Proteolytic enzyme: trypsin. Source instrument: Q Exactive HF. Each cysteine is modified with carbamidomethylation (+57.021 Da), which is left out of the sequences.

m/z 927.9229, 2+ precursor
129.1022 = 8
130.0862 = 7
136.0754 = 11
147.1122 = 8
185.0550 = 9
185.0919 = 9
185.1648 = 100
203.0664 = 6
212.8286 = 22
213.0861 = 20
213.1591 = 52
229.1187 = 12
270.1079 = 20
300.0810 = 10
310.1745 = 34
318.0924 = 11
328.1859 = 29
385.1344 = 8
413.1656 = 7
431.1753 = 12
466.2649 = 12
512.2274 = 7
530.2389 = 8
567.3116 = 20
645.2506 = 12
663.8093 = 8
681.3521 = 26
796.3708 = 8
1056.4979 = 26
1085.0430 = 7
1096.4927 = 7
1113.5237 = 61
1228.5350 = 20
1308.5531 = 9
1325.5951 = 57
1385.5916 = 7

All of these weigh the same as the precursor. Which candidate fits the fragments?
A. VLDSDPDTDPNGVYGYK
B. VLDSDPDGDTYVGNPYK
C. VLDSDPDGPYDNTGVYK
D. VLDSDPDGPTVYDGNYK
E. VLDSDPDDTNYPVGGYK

C
Totals of matched b and y ions: 8 for A, 9 for B, 13 for C, 9 for D and 8 for E.

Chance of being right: 99%
Ion assignments: y1-H2O = 129.10; y1-NH3 = 130.09; imm Y = 136.08; y1 = 147.11; DS-H2O internal = 185.06; DP-CO internal = 185.09; a2 = 185.16; DS internal = 203.07; DP internal = 213.09; b2 = 213.16; LD internal = 229.12; PDG internal = 270.11; DSD-H2O internal = 300.08; y2 = 310.17; DSD internal = 318.09; b3 = 328.19; DPDG internal = 385.13; LDSD internal = 431.18; y4 = 466.26; b5-H2O = 512.23; b5 = 530.24; y5 = 567.31; PDGPYD internal = 645.25; y6 = 681.35; y7 = 796.37; y9 = 1056.50; y10-NH3 = 1096.49; y10 = 1113.52; y11 = 1228.54; y12 = 1325.60